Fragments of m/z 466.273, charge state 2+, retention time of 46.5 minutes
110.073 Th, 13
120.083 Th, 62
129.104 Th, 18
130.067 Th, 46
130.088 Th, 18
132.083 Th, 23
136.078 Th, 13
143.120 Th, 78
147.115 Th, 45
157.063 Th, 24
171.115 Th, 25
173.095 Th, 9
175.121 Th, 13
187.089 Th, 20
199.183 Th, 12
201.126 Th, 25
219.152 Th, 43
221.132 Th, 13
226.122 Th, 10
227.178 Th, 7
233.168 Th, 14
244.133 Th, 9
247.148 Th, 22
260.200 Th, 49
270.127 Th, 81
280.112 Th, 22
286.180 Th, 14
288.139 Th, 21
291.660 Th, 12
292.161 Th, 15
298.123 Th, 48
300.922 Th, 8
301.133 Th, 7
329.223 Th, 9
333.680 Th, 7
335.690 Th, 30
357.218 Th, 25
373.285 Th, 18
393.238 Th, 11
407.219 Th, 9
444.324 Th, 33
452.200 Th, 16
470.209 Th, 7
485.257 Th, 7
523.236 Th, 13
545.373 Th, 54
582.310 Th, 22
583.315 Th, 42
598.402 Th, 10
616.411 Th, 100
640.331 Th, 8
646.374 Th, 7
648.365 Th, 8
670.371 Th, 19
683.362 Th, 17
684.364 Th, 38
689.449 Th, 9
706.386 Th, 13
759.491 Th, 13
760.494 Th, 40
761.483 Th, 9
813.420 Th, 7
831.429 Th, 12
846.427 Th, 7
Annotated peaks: 147.115 is y1 +K, 260.200 is y2 +I, 373.285 is y3 +I, 444.324 is y4 +A, 545.373 is y5 +T, 616.411 is y6 +A, 129.104 is y1-H2O, 130.088 is y1-NH3, 598.402 is y6-H2O, 393.238 is y7-NH3^2+, 298.123 is b2-H2O, 470.209 is b4-H2O, 288.139 is a2, 226.122 is internal ATA-H2O, 244.133 is internal ATA, 286.180 is internal TAI, 357.218 is internal ATAI
Possible peptides:
- EWATAIIK, probability 0.99
Chemical formula: C44H70N10O12 | From protein: asparagine synthase (glutamine-hydrolyzing) (asnB, A0A1D2LRT6) | Residues: 561-568 | Species: Brochothrix thermosphacta | Neutral mass: 930.531 Da

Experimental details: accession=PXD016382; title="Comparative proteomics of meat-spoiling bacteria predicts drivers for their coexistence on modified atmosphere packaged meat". Cleavage enzyme: trypsin. The spectra come from Q Exactive HF-X, and fragmentation was by HCD.